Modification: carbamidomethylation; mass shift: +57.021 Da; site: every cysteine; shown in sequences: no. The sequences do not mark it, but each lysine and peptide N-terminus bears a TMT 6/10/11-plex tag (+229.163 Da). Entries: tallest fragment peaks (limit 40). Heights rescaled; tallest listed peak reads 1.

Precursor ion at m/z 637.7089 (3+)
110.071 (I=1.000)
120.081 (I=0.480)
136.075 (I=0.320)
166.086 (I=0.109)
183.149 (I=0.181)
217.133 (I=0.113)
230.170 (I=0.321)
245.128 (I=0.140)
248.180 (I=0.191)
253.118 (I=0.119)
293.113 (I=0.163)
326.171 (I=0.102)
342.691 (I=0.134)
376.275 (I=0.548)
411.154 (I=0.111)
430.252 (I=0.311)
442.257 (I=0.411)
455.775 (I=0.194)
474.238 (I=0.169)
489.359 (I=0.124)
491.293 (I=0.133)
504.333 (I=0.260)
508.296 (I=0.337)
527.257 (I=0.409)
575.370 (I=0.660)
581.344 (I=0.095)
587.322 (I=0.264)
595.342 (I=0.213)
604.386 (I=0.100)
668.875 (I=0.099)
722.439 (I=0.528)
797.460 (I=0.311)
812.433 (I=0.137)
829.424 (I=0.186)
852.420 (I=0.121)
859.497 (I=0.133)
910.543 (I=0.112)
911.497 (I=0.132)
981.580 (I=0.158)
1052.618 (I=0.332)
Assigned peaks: y1 +K at 376.28; y2 +Q at 504.33; y3 +A at 575.37; y4 +F at 722.44; y5 +H at 859.50; y5^2+ at 430.25; b2 +ED at 474.24; b3 +I at 587.32; b5 +PL at 797.46; b6 +L at 910.54; b7 +A at 981.58; b8 +A at 1052.62; b9^2+ +H at 595.34; b10^2+ +F at 668.88; internal DIP at 326.17; immonium H at 110.07; immonium F at 120.08; whole tag at 230.17
Proposed peptide: EDIPLLAAHFAQK - 99%
Mods: only the fixed ones
Chemical formula: C83[13C]8H145N19[15N]2O23
Intensity explained: 60%
Cleavages seen: 10 of 12
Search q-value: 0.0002
From protein: Sigma-54-dependent Fis family transcriptional regulator (DQK91_04285, A0A6P1ZKP6)
Residues: 319-331
Observed mass: 1910.105 Da
Residues whose order the peaks leave open: E1-D2, P4-L5

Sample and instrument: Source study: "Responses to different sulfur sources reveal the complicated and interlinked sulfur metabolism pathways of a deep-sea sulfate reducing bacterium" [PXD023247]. The origin of the sample is Oceanidesulfovibrio marinus. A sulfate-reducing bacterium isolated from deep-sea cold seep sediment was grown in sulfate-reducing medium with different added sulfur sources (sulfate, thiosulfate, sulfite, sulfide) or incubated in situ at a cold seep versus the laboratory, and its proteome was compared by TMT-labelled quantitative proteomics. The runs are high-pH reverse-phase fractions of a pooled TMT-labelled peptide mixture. Sample conditions: run type: fraction series; strain: CS1; material: cells. Proteolysis was carried out with trypsin. Mass spectrometer Q Exactive Plus, fragmentation HCD.